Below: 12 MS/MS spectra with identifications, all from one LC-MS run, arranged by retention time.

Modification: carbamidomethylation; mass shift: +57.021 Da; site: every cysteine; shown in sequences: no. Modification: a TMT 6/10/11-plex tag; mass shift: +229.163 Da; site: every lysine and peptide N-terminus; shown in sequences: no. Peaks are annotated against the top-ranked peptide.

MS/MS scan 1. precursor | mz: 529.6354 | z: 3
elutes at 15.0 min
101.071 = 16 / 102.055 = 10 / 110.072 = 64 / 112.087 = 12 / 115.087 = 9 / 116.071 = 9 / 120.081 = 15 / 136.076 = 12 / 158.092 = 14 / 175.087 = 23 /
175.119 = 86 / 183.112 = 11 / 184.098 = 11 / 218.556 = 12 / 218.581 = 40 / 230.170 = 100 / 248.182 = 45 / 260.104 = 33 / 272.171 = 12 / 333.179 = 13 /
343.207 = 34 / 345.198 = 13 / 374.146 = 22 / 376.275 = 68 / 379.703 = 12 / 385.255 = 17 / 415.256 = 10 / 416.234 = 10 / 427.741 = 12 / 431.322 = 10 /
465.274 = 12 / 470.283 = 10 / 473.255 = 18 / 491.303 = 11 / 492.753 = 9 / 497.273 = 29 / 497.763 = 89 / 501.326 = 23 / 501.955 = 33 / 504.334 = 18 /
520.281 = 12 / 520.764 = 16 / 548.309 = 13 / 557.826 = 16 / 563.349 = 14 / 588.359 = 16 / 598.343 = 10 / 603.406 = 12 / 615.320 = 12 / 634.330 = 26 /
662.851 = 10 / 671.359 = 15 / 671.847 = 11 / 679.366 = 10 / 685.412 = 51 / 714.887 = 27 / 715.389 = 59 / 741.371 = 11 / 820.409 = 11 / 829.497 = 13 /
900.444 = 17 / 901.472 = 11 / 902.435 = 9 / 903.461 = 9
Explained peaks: [(376.275, "y1"), (504.334, "y2"), (603.406, "y3"), (829.497, "y5"), (415.256, "y5++"), (557.826, "y7++"), (473.255, "b2"), (379.703, "b4++"), (492.753, "b6++"), (741.371, "b4-NH3"), (101.071, "imm. Q"), (102.055, "imm. E"), (112.087, "imm. R-NH3"), (230.170, "cleaved tag")]
Putative peptide: NEERPEVQK (prob. 90%)
PTMs: only the fixed ones | Protein: Palmitoyltransferase ZDHHC15 (Zdhhc15, Q2TGJ4) | Protein's organism: Rattus norvegicus

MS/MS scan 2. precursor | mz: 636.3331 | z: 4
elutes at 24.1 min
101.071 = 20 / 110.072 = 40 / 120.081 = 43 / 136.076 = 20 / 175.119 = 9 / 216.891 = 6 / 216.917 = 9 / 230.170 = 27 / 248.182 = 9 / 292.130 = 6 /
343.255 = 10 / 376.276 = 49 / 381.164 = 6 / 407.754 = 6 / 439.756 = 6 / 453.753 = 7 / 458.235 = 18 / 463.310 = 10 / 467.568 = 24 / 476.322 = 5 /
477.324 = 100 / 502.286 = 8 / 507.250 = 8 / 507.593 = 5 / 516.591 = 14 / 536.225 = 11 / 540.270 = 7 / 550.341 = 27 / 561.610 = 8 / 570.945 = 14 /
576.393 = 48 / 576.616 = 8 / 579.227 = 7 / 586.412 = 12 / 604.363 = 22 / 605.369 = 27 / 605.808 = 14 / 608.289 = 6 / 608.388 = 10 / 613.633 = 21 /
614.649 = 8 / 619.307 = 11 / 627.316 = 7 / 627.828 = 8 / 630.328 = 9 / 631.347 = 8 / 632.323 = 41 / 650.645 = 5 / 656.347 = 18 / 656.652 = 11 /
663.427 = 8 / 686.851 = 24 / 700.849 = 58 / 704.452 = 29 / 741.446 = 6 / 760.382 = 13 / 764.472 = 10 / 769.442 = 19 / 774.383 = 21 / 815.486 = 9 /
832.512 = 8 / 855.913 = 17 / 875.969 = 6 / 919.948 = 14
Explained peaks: [(376.276, "y1"), (477.324, "y2"), (576.393, "y3"), (704.452, "y4"), (832.512, "y5"), (502.286, "b3"), (769.442, "b6"), (453.753, "b7++"), (632.323, "b10++"), (700.849, "b11++"), (467.568, "b11+++"), (774.383, "b12++"), (516.591, "b12+++"), (855.913, "b13++"), (570.945, "b13+++"), (919.948, "b14++"), (613.633, "b14+++"), (815.486, "y5-NH3"), (407.754, "y5-H2O++"), (631.347, "y8-H2O++"), (741.446, "a6"), (292.130, "int(YQ)"), (101.071, "imm. Q"), (110.072, "imm. H"), (120.081, "imm. F"), (136.076, "imm. Y"), (230.170, "cleaved tag")]
Putative peptide: QSGPGLHNQDHFYQQVTK (prob. 90%)
PTMs: only the fixed ones

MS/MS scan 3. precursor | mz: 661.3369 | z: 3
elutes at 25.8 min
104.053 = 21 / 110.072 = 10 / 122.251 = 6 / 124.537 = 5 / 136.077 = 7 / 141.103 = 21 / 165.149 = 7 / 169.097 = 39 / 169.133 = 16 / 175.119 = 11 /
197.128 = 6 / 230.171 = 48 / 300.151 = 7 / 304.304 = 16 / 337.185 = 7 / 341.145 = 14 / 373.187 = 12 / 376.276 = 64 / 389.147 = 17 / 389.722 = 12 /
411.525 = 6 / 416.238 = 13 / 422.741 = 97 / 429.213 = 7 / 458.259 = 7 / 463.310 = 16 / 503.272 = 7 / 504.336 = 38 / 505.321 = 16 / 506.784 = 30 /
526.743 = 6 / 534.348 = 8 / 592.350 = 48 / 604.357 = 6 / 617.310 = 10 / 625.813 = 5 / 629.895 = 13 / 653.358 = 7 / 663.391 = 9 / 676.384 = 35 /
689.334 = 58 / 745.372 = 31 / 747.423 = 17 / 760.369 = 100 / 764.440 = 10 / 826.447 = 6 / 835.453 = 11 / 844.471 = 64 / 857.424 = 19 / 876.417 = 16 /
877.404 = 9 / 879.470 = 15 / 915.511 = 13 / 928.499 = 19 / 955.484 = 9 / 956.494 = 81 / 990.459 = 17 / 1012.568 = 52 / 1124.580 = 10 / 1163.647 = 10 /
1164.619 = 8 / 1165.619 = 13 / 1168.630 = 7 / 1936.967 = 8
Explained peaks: [(376.276, "y1"), (505.321, "y2"), (592.350, "y3"), (663.391, "y4"), (764.440, "y5"), (879.470, "y6"), (416.238, "b2"), (503.272, "b3"), (617.310, "b4"), (745.372, "b5"), (876.417, "b6"), (990.459, "b7"), (747.423, "y5-NH3"), (104.053, "imm. M"), (230.171, "cleaved tag")]
Putative peptide: GESNQMNLDTASEK (prob. 99%)
PTMs: only the fixed ones | Protein: E3 ubiquitin-protein ligase RING2 (Rnf2, Q4KLY4) | Protein's organism: Rattus norvegicus

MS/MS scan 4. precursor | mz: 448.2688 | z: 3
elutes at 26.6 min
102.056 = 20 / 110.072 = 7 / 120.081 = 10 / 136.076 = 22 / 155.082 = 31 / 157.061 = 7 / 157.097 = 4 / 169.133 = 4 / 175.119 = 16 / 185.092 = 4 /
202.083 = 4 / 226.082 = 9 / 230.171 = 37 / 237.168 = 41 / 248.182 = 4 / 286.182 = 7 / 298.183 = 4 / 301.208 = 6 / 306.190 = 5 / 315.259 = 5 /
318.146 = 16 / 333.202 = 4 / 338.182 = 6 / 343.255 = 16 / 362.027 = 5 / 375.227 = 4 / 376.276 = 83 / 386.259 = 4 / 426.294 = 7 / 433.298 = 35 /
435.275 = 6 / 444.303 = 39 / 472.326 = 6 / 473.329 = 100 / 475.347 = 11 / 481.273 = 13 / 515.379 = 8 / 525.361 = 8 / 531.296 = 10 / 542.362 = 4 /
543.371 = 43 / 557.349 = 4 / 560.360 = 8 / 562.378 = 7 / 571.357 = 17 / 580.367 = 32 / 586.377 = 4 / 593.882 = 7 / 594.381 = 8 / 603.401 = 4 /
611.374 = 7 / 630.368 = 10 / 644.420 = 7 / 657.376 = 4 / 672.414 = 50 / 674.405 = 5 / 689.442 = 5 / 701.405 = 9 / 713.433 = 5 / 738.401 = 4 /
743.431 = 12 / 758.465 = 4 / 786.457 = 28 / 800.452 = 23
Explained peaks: [(175.119, "y1"), (571.357, "y5"), (286.182, "y5++"), (713.433, "y7"), (301.208, "b1"), (531.296, "b3"), (630.368, "b4"), (701.405, "b5"), (102.056, "imm. E"), (230.171, "cleaved tag")]
Putative peptide: AETVAAPVTVR (prob. 90%)
PTMs: only the fixed ones

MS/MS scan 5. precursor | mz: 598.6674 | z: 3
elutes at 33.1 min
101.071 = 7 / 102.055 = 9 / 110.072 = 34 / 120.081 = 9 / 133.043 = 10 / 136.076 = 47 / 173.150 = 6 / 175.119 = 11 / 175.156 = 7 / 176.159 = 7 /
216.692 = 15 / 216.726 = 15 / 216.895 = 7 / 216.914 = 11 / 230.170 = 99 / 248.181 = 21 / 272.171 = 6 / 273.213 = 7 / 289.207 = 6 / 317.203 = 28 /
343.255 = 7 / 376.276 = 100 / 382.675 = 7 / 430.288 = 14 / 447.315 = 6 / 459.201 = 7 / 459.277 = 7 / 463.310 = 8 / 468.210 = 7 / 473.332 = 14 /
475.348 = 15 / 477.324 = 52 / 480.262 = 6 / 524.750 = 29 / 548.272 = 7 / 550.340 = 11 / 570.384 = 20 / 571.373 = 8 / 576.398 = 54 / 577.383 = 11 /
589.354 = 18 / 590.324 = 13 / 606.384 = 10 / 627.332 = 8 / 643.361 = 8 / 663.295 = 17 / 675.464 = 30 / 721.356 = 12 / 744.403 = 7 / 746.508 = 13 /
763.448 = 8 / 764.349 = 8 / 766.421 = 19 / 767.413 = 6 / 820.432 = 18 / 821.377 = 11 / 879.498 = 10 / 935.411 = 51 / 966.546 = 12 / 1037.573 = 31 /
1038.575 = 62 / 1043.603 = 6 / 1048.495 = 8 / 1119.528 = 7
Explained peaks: [(376.276, "y1"), (477.324, "y2"), (576.398, "y3"), (675.464, "y4"), (746.508, "y5"), (430.288, "y6++"), (317.203, "b1"), (548.272, "b3"), (663.295, "b4"), (764.349, "b5"), (821.377, "b6"), (935.411, "b7"), (1048.495, "b8"), (1119.528, "b9"), (289.207, "a1"), (133.043, "imm. C(cam)"), (230.170, "cleaved tag")]
Putative peptide: SACDTGNLAVVTK (prob. 99%)
PTMs: only the fixed ones | Protein: Nuclear transcription factor, X-box binding 1 (Nfx1, A0ABK0M1C8) | Protein's organism: Rattus norvegicus

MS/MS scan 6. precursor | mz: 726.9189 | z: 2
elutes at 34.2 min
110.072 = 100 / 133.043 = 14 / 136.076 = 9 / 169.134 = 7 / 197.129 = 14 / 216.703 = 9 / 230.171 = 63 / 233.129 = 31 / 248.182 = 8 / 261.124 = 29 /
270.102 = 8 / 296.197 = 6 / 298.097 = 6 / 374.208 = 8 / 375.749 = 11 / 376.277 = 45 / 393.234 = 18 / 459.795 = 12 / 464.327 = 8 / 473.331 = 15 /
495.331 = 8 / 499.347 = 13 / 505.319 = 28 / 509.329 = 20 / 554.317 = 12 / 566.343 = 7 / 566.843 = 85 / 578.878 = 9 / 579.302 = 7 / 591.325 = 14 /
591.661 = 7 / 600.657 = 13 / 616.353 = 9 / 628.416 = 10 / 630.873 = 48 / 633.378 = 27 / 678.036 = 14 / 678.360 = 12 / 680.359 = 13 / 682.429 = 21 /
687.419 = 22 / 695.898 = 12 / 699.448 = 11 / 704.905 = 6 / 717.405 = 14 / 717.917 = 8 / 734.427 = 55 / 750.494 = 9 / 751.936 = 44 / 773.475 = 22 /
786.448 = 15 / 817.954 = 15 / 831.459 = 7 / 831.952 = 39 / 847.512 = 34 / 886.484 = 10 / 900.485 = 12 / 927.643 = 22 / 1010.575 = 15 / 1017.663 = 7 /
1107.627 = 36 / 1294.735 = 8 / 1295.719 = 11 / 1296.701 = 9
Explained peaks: [(376.277, "y1"), (773.475, "y5"), (393.234, "b1"), (680.359, "b3"), (717.917, "prec-H2O++"), (136.076, "imm. Y"), (230.171, "cleaved tag")]
Putative peptide: YWTPQTAK (prob. 90%)
PTMs: only the fixed ones | Protein: EF-hand calcium binding domain 7 (Efcab7, A0A8I5Y0R4) | Protein's organism: Rattus norvegicus

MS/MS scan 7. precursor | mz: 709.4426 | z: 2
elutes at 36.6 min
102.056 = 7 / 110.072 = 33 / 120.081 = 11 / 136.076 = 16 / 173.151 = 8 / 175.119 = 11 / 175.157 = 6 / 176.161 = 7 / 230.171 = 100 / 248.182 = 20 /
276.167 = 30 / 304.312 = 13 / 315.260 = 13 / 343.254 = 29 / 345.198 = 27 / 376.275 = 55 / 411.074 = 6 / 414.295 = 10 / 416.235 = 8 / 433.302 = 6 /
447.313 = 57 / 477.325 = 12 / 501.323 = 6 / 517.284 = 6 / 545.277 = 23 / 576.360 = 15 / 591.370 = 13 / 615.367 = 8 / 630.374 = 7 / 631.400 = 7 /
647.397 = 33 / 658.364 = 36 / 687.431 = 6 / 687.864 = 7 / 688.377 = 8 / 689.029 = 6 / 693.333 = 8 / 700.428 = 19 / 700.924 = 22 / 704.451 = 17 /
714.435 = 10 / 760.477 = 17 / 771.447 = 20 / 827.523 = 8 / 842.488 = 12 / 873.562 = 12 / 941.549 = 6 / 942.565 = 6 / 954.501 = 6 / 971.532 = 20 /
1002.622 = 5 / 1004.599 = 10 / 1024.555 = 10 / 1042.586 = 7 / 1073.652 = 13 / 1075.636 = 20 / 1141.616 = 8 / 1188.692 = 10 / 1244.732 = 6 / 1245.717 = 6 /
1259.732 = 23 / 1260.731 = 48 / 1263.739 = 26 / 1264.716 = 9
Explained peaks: [(376.275, "y1"), (477.325, "y2"), (591.370, "y3"), (704.451, "y4"), (1004.599, "y7"), (1075.636, "y8"), (343.254, "b1"), (414.295, "b2"), (501.323, "b3"), (615.367, "b4"), (714.435, "b5"), (827.523, "b6"), (941.549, "b7"), (687.431, "y4-NH3"), (315.260, "a1"), (700.428, "prec-H2O++"), (700.924, "prec-NH3++"), (230.171, "cleaved tag")]
Putative peptide: IASNVLNTK (prob. 99%)
PTMs: only the fixed ones | Protein: General transcription factor 3C polypeptide 1 (Gtf3c1, Q63505) | Protein's organism: Rattus norvegicus

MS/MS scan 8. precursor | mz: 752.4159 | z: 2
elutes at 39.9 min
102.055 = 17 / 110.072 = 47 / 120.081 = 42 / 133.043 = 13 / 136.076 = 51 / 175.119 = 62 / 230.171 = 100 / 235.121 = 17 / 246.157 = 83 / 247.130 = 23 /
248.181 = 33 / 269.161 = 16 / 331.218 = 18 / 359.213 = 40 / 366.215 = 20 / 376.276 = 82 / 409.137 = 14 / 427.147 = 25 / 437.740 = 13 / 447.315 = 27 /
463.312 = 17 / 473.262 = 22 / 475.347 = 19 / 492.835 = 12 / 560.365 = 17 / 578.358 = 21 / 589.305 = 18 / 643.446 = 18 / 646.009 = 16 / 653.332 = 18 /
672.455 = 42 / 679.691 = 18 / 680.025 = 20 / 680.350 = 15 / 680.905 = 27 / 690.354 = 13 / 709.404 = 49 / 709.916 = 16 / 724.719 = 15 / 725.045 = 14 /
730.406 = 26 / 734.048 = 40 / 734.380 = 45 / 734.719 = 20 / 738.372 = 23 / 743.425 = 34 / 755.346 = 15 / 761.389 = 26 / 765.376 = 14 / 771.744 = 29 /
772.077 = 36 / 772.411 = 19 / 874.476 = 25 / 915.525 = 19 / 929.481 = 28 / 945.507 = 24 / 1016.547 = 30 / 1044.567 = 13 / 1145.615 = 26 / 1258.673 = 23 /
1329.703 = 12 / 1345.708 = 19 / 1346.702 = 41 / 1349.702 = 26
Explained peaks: [(175.119, "y1"), (246.157, "y2"), (915.525, "y9"), (1044.567, "y10"), (1145.615, "y11"), (359.213, "b1"), (589.305, "b3"), (690.354, "b4"), (761.389, "b5"), (874.476, "b6"), (945.507, "b7"), (1016.547, "b8"), (1258.673, "b10"), (1329.703, "b11"), (331.218, "a1"), (102.055, "imm. E"), (230.171, "cleaved tag")]
Putative peptide: ETETALAALEAR (prob. 99%)
PTMs: only the fixed ones

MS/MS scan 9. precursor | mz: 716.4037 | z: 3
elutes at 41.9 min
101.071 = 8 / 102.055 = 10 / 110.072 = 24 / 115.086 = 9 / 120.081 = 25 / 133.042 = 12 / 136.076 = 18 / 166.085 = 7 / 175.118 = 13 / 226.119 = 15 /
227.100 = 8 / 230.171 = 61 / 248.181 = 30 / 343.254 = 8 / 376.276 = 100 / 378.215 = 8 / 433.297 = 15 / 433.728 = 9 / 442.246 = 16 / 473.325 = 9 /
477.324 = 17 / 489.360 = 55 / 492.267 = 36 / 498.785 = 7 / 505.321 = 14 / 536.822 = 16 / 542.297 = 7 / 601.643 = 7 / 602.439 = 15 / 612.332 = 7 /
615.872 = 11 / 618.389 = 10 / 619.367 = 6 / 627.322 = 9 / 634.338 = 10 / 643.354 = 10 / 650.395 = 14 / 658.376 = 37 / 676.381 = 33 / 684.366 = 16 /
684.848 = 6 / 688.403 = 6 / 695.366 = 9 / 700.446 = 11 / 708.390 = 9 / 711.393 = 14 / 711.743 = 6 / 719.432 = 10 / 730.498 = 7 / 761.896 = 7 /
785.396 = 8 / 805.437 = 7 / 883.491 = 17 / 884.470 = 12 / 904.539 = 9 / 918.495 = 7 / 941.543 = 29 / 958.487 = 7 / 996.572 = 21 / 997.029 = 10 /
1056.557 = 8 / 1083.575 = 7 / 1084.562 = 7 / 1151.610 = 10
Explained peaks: [(376.276, "y1"), (489.360, "y2"), (602.439, "y3"), (730.498, "y4"), (1151.610, "y8"), (343.254, "b1"), (658.376, "b4"), (883.491, "b6"), (996.572, "b7"), (101.071, "imm. Q"), (133.042, "imm. C(cam)"), (230.171, "cleaved tag")]
Putative peptide: LSNNPQLSCSSQLLK (prob. 99%)
PTMs: only the fixed ones | Protein: Ubinuclein-2 (Ubn2, D4A666) | Protein's organism: Rattus norvegicus

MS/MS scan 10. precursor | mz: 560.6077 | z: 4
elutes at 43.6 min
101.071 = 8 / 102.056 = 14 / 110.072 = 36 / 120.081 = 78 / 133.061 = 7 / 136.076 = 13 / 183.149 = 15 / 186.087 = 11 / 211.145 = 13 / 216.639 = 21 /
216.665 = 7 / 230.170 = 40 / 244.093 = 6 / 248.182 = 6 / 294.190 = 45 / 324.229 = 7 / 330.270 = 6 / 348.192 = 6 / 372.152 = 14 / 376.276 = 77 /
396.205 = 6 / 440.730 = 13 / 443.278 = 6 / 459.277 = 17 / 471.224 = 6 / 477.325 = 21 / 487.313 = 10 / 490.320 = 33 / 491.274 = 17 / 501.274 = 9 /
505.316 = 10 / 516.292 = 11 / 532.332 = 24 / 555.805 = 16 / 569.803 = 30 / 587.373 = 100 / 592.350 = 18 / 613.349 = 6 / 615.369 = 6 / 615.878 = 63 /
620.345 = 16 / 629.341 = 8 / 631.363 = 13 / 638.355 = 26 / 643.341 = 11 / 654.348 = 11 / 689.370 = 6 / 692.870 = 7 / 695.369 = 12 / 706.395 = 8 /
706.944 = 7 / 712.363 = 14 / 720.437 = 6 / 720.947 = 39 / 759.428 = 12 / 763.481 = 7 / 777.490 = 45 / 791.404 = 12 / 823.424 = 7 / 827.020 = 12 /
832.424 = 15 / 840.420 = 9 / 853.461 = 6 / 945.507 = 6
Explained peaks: [(376.276, "y1"), (490.320, "y2"), (587.373, "y3"), (294.190, "y3++"), (443.278, "b2"), (631.363, "b4"), (615.878, "b7++"), (720.947, "b9++"), (777.490, "b10++"), (827.020, "b11++"), (613.349, "b4-H2O"), (324.229, "int(PIL)"), (102.056, "imm. E"), (230.170, "cleaved tag")]
Putative peptide: NVSTLEKPILVPNK (prob. 99%)
PTMs: only the fixed ones
Further peaks fit a co-eluting peptide: FYNHPLHFVFNDTK, 4+, precursor 560.05. Ions: y2 477.325, y3 592.350, b3 654.348, y4 706.395, b4 791.404, y5 853.461

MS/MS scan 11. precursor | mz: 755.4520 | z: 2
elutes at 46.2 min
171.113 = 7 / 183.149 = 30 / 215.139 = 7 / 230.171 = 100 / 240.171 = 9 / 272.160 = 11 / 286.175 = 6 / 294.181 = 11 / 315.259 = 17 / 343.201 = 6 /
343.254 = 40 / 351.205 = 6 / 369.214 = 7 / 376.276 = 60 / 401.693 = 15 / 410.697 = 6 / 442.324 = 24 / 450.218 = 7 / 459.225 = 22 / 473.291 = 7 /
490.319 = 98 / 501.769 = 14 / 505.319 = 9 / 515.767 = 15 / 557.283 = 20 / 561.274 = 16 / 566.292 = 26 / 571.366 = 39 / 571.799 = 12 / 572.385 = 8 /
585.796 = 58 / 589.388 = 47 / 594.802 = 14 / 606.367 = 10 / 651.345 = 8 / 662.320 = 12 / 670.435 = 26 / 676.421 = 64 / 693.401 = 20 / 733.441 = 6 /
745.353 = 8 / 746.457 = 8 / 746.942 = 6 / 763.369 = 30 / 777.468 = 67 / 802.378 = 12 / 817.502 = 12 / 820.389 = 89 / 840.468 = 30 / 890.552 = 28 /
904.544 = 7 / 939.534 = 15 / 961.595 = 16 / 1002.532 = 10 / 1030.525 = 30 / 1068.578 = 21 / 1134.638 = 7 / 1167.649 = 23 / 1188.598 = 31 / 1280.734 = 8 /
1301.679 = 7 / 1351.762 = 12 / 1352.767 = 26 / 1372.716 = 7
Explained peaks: [(376.276, "y1"), (505.319, "y2"), (606.367, "y3"), (693.401, "y4"), (840.468, "y5"), (939.534, "y6"), (1068.578, "y7"), (1167.649, "y8"), (343.254, "b1"), (442.324, "b2"), (571.366, "b3"), (670.435, "b4"), (817.502, "b5"), (904.544, "b6"), (315.259, "a1"), (746.942, "prec-NH3++"), (230.171, "cleaved tag")]
Putative peptide: LVEVFSTEK (prob. 99%)
PTMs: only the fixed ones | Protein: Calpain-6 (Capn6, O88501) | Protein's organism: Rattus norvegicus
Further peaks fit a co-eluting peptide: SEDTTGPITGLALTSVNK, 3+, precursor 754.76. Ions: y2 490.319, b3 561.274, y3 589.388, b4 662.320, y4 676.421, b5 763.369, y5 777.468, b6 820.389, y6 890.552, y7 961.595, b8 1030.525, b10 1188.598, b11 1301.679, b12 1372.716

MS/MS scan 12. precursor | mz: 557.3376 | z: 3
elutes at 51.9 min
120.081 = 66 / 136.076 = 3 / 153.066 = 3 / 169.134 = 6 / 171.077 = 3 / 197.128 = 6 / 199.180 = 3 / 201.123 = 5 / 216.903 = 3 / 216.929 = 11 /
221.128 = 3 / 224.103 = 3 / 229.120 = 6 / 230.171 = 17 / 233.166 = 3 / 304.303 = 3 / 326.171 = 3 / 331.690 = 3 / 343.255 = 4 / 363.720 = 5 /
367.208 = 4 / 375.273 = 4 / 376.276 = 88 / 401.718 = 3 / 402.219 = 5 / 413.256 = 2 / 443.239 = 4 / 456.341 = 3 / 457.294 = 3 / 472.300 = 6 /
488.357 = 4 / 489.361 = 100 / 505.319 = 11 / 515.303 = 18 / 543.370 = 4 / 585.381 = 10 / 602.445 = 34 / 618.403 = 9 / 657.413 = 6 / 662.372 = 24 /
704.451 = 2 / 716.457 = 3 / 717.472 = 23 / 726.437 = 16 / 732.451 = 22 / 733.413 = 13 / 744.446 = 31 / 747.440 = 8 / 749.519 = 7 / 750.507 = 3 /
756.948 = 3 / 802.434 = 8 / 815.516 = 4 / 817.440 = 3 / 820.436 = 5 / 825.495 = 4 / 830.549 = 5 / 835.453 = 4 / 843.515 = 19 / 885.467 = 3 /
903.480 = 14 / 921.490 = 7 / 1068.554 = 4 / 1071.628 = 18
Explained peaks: [(376.276, "y1"), (489.361, "y2"), (602.445, "y3"), (749.519, "y4"), (402.219, "b2"), (515.303, "b3"), (662.372, "b4"), (733.413, "b5"), (820.436, "b6"), (921.490, "b7"), (1068.554, "b8"), (802.434, "b6-H2O"), (903.480, "b7-H2O"), (201.123, "int(DL-CO)"), (229.120, "int(DL)"), (120.081, "imm. F"), (230.171, "cleaved tag")]
Putative peptide: GDLFASTFLIK (prob. 99%)
PTMs: only the fixed ones | Protein: Ankyrin repeat and FYVE domain containing 1 (Ankfy1, A0A8I5Y6Q8) | Protein's organism: Rattus norvegicus

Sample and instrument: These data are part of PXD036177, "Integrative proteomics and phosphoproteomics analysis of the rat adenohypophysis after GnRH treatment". Taxonomy: Rattus norvegicus. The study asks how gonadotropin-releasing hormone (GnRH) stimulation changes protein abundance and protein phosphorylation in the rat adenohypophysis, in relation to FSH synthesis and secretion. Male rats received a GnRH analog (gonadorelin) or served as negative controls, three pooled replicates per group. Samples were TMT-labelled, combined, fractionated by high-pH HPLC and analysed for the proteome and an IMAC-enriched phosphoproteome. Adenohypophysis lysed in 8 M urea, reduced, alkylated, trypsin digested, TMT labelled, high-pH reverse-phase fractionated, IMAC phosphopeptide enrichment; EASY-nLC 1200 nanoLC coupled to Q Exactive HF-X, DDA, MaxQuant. The enzyme used for digestion was trypsin. The data were collected using HCD fragmentation.